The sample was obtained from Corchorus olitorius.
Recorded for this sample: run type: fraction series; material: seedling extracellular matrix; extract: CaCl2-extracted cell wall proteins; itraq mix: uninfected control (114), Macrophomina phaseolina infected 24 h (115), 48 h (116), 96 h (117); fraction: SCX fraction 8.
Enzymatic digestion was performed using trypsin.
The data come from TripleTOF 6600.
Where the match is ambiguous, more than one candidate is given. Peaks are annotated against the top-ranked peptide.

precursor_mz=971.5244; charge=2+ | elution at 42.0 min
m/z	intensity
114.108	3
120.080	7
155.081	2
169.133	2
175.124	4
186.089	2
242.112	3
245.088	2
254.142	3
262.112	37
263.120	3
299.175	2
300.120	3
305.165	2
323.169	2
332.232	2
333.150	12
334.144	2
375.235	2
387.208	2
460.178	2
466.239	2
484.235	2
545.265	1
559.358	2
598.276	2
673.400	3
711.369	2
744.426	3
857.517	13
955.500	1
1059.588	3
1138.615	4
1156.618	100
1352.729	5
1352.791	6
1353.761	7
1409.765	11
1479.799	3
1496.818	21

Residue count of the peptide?
It has 19 residues.

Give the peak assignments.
{"immonium F": 120.080, "int. GP": 155.081, "y1": 175.124, "int. NA": 186.089, "int. SGP": 242.112, "b2-NH3": 245.088, "b2": 262.112, "b2 isotope": 263.120, "int. NAL": 299.175, "int. PSD": 300.120, "a3": 305.165, "b3": 333.150, "y3": 375.235, "int. PSDLA": 484.235, "y5": 559.358, "int. PSDLAN": 598.276, "y6": 673.400, "y7": 744.426, "y8": 857.517, "y9-NH3": 955.500, "y10": 1059.588, "y11-H2O": 1138.615, "y11": 1156.618, "y13": 1352.729, "y14": 1409.765, "b15-NH3": 1479.799, "b15": 1496.818}

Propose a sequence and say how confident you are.
FNALSGPVPSDLANLASLR 0.99